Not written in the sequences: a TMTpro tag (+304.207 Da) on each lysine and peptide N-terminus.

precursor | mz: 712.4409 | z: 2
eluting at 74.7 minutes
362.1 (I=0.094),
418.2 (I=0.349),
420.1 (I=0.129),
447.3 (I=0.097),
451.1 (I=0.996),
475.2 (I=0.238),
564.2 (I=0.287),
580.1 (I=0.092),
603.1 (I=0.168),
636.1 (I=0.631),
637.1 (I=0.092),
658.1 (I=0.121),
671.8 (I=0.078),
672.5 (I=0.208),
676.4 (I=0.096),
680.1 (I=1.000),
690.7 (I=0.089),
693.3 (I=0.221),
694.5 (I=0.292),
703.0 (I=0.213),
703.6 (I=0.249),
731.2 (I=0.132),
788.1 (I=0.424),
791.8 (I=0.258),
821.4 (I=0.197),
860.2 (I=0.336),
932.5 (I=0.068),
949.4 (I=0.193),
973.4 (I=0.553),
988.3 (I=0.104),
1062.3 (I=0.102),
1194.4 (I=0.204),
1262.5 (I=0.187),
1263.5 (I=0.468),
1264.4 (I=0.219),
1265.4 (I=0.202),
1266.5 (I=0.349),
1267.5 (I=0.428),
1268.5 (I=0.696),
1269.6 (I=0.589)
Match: GIQQEIK - firm, 99%
Mods: only the fixed ones; Error: -1.3 ppm; Share of listed intensity explained: 34%; Backbone bonds with an ion: 6 of 6; Observed mass: 1422.867 Da
Peak labels: 451.1 = y1 | 973.4 = b6 | 860.2 = b5 | 564.2 = y2 | 703.6 = p-H2O++ | 475.2 = b2 | 693.3 = y3 | 821.4 = y4 | 949.4 = y5 | 603.1 = b3 | 731.2 = b4 | 1062.3 = y6 | 447.3 = a2 | 362.1 = b1 | 932.5 = y5-NH3

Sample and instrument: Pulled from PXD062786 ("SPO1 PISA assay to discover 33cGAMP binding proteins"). The material is from Bacillus phage SPO1. Sample conditions: material: phage-infected cell lysate; extract: soluble protein after heat treatment (PISA); multiplexed conditions: buffer control, 3′3′-cGAMP 200 µM, 3′3′-cGG 200 µM; heat gradient 48–58 °C. Proteins were digested with trypsin. The peptide ions were fragmented by CID; the mass spectrometer was Orbitrap Eclipse. Fragment tolerance: 0.5 m/z.